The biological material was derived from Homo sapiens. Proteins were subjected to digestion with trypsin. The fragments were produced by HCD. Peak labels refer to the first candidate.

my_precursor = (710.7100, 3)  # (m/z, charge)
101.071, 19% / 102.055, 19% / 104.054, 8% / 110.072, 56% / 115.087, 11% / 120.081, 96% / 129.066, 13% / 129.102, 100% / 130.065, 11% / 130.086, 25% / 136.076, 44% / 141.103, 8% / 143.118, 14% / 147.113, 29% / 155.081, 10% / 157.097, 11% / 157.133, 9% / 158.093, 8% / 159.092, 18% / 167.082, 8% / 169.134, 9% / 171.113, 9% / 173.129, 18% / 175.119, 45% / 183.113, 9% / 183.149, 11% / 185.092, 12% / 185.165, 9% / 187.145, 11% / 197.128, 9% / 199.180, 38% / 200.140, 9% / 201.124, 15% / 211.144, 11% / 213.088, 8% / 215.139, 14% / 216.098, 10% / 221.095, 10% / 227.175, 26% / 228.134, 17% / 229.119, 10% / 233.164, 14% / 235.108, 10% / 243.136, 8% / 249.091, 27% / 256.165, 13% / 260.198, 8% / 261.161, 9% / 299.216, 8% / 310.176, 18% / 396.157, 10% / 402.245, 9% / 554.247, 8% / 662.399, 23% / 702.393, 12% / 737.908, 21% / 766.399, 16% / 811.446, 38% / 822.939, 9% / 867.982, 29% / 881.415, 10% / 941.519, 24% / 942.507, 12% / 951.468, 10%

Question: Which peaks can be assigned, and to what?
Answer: imm. Q at 101.071, imm. M at 104.054, imm. F at 120.081, y1-NH3 at 158.093, y1 at 175.119, b2-CH4SO at 185.092, a2 at 221.095, b2 at 249.091, b3 at 396.157, y3 at 402.245, y5 at 662.399, y11 2+ at 702.393, y12 2+ at 737.908, y13 2+ at 811.446, y14 2+ at 867.982, y15 2+ at 941.519

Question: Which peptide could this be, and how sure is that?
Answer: M[+15.9949]TFLFANLKDRDFLVQR (99%)

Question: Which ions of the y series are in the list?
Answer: y1, y3, y5, y11, y12, y13, y14 and y15.

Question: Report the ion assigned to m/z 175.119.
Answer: At m/z 175.119: y1, corresponding to the last residue (R), charge 1+.

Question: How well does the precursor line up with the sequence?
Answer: The computed m/z is 710.7103; the error is therefore -0.5 ppm.

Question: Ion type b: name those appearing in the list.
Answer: b2 and b3.